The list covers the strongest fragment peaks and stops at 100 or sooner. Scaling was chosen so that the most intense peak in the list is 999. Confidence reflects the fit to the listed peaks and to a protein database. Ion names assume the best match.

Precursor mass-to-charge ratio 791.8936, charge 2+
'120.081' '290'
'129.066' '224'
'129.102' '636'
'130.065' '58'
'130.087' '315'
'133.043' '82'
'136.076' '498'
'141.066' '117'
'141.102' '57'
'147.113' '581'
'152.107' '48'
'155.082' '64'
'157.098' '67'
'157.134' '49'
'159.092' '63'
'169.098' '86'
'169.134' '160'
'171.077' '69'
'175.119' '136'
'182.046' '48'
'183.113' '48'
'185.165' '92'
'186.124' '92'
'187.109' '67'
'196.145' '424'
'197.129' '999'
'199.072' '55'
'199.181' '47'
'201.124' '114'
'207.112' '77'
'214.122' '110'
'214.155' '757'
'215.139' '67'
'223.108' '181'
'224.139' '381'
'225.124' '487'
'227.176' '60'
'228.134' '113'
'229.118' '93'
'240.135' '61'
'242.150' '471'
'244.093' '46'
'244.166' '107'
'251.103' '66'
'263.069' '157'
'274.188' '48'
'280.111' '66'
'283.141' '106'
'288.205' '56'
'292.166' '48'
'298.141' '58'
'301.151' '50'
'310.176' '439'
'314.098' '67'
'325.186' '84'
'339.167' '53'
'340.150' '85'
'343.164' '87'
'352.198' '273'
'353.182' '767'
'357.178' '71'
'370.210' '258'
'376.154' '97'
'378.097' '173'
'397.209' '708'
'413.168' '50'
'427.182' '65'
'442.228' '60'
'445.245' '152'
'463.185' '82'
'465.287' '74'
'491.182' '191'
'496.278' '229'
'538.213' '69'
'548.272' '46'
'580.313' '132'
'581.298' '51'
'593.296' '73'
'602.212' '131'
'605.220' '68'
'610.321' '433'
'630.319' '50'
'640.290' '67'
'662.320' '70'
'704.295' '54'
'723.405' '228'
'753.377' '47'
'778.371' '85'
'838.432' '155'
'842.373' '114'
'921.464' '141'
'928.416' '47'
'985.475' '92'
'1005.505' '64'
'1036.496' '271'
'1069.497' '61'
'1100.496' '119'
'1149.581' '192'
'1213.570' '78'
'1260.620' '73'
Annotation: 147.113 (y1+ +K) | 310.176 (y2+ +Y) | 397.209 (y3+ +S) | 496.278 (y4+ +V) | 610.321 (y5+ +N) | 723.405 (y6+ +I) | 838.432 (y7+ +D) | 985.475 (y8+ +M[Oxidation]) | 1100.496 (y9+ +D) | 1213.570 (y10+ +L) | 242.150 (b2+ +QL) | 370.210 (b3+ +Q) | 129.102 (y1-H2O+) | 130.087 (y1-NH3+) | 292.166 (y2-H2O+) | 593.296 (y5-NH3+) | 921.464 (y8-CH4SO+) | 1036.496 (y9-CH4SO+) | 1149.581 (y10-CH4SO+) | 662.320 (y11-H2O++) | 224.139 (b2-H2O+) | 225.124 (b2-NH3+) | 352.198 (b3-H2O+) | 353.182 (b3-NH3+) | 465.287 (b4-H2O+) | 580.313 (b5-H2O+) | 581.298 (b5-NH3+) | 842.373 (b7-H2O+) | 1069.497 (b9-H2O+) | 214.155 (a2+) | 169.098 (int. VS-H2O) | 187.109 (int. VS) | 201.124 (int. LD-CO) | 223.108 (int. SY-CO) | 228.134 (int. IN) | 229.118 (int. LD) | 251.103 (int. SY) | 263.069 (int. DM[Oxidation]) | 283.141 (int. NVS-H2O) | 301.151 (int. NVS) | 343.164 (int. DIN) | 357.178 (int. QLD) | 376.154 (int. LDM[Oxidation]) | 378.097 (int. DM[Oxidation]D) | 442.228 (int. DINV) | 491.182 (int. LDM[Oxidation]D) | 136.076 (immonium Y)
What it could be:
1. QLQLDM[Oxidation]DINVSYK (confident)
Modified residues: oxidation on M6; Elemental formula: C68H111N17O24S; Theoretical neutral mass: 1581.7709 Da; Precursor mass error: +1.1 ppm; Explained intensity: 66%; Cleavages seen: 11 of 12; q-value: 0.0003

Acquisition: The protease here was trypsin. Instrument used: Q Exactive. Fragmentation used: HCD.